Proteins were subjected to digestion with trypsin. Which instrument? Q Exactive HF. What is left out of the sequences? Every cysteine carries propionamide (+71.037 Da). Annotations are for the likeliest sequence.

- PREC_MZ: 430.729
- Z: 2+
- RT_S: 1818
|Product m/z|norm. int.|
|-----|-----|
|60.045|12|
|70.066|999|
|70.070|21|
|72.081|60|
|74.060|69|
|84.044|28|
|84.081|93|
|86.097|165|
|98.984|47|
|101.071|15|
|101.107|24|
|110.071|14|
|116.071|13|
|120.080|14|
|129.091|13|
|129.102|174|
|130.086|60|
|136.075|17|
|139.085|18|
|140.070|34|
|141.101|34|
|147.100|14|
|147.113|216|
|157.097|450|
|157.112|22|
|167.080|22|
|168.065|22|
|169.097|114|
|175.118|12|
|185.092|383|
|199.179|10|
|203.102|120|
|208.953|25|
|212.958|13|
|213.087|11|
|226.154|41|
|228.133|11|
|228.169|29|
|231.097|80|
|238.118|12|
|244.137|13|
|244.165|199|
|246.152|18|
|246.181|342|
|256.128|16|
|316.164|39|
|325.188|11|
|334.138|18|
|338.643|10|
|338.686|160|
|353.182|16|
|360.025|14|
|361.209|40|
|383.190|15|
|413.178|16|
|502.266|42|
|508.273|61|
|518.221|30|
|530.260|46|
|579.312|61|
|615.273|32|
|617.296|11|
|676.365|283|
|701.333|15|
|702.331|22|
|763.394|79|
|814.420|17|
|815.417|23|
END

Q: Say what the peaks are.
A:
60.045 imm(S)
70.066 imm(P)
72.081 imm(V)
84.081 imm(K-NH3)
101.107 imm(K)
120.080 imm(F)
129.102 y1-H2O
130.086 y1-NH3
141.101 int PA-CO
147.113 y1
157.097 a2
167.080 b2-H2O
169.097 int PA
185.092 b2
228.169 y2-H2O
238.118 int SPA-H2O
246.181 y2
256.128 int SPA
316.164 int PAF
325.188 a4
334.138 int AFD
338.686 y6++
353.182 b4
361.209 y3
508.273 y4
530.260 int PAFDV
579.312 y5
615.273 b6
676.365 y6
763.394 y7

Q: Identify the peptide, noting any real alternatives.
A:
- PSPAFDVK (confidence 0.99)

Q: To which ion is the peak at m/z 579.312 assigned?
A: m/z 579.312 is y5: the last 5 residues (AFDVK), charge 1+.

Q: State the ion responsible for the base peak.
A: m/z 70.066 = imm(P); the immonium ion of proline.

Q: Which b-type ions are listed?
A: b2, b4 and b6.

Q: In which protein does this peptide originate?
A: medium-chain acyl-CoA ligase (ACSM3, F1MES1), residues 401 to 408.